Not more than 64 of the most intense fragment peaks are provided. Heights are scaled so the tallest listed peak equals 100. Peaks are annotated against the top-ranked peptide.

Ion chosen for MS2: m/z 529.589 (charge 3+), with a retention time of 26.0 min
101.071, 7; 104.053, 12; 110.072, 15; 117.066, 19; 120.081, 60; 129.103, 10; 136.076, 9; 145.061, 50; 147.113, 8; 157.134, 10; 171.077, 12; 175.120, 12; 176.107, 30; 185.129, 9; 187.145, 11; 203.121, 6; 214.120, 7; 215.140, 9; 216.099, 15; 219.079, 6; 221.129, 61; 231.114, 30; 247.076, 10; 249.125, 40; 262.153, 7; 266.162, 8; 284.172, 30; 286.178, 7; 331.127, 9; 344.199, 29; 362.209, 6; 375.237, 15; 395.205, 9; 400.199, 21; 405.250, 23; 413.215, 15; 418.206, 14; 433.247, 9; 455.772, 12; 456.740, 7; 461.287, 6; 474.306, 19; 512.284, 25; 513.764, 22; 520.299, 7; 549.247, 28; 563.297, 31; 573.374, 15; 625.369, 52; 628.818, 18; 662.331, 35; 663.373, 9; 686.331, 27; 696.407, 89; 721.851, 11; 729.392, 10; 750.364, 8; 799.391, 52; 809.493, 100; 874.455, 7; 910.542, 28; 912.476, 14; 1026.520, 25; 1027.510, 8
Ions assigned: 104.05 immonium M; 110.07 immonium H; 117.07 a2; 145.06 b2; 175.12 y1; 216.10 b3; 331.13 b4; 400.20 y7++; 418.21 y4; 456.74 y8++; 513.76 y9++; 549.25 y5; 563.30 y10++; 628.82 y11++; 662.33 y6; 686.33 y12++; 721.85 y13++; 750.36 y14++; 799.39 y7; 912.48 y8; 1026.52 y9
Sequences that fit:
1. SGADMVNIHLMGGER: confident
Modifications: none
Molecular formula: C64H107N21O22S2
Explained intensity: 33%
Backbone bonds with an ion: 12 of 14
Protein match: Orotidine 5'-phosphate decarboxylase (pyrF, Q72DM8)
Residues: 78-92
Taxon: Nitratidesulfovibrio vulgaris
Neutral mass: 1585.745 Da
Stretches of unproven order: G12-E14
Another precursor seems to contribute: FTLALVEHK/2 at m/z 529.31, with 147.11 y1; 249.13 b2; 284.17 y2; 362.21 b3; 413.22 y3; 433.25 b4; 512.28 y4; 625.37 y5; 696.41 y6; 809.49 y7; 910.54 y8

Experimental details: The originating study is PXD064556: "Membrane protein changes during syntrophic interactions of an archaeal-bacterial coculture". The study covers Nitratidesulfovibrio vulgaris str. Hildenborough and Methanococcus maripaludis S2. Conditions of this sample: material: whole cells; medium: CCMA medium, anaerobic, 37 °C; time: stationary phase. The sample was digested using trypsin. Acquisition details: instrument Orbitrap Exploris 480, fragmentation HCD.